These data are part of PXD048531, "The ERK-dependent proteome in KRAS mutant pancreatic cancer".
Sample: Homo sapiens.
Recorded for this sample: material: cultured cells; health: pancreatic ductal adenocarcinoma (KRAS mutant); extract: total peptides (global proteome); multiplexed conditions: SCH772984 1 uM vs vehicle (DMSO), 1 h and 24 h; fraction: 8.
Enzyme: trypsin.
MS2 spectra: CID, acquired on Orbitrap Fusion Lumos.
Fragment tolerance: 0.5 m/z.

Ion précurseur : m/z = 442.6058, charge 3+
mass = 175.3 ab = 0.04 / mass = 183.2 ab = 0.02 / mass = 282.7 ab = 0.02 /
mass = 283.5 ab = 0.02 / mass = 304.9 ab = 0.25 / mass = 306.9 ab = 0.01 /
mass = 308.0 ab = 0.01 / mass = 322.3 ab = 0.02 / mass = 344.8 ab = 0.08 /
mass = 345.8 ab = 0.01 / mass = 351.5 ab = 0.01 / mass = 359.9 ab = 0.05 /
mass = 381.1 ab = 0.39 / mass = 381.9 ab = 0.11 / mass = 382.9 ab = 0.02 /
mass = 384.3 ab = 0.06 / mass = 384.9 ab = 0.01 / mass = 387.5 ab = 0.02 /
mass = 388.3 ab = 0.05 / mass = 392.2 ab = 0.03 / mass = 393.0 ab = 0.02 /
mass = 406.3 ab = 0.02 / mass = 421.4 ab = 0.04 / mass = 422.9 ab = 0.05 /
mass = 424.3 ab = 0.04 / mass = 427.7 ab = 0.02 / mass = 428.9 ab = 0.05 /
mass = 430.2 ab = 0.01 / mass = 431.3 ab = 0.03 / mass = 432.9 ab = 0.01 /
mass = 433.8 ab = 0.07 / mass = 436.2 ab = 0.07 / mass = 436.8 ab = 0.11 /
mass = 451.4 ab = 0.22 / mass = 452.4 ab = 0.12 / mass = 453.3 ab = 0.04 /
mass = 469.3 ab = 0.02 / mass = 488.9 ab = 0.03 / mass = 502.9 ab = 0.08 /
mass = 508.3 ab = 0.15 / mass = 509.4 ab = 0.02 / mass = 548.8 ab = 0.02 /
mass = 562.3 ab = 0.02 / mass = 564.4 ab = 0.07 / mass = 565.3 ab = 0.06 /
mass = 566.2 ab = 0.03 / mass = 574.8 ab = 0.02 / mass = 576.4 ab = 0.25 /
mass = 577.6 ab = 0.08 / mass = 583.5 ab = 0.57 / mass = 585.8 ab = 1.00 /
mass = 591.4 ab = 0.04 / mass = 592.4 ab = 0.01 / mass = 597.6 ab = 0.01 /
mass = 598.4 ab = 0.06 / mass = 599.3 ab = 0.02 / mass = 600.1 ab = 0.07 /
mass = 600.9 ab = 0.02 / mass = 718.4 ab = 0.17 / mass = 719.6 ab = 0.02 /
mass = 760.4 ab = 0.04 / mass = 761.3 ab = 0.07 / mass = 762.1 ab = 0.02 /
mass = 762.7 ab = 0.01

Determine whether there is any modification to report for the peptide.
Yes - a TMTpro tag on the N-terminus.

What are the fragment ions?
y1 +R	175.3
y3 +VF	421.4
y4 +S	508.3
y6 +PI	718.4
y6++	359.9
b2++ +(tmtpro)-FR	304.9
b6++	502.9
b7++ +F	576.4
b2-NH3	591.4
a1	424.3
prec-H2O+++	436.8
y4 isotope	509.4
b2-NH3 isotope	592.4
y6 isotope	719.6

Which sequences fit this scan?
1) (tmtpro)-FRPISVFR (prob. 99%)

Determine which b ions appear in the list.
b2, b6 and b7.

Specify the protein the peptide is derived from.
DDB1- and CUL4-associated factor 1 (DCAF1, Q9Y4B6), residues 1080 to 1087.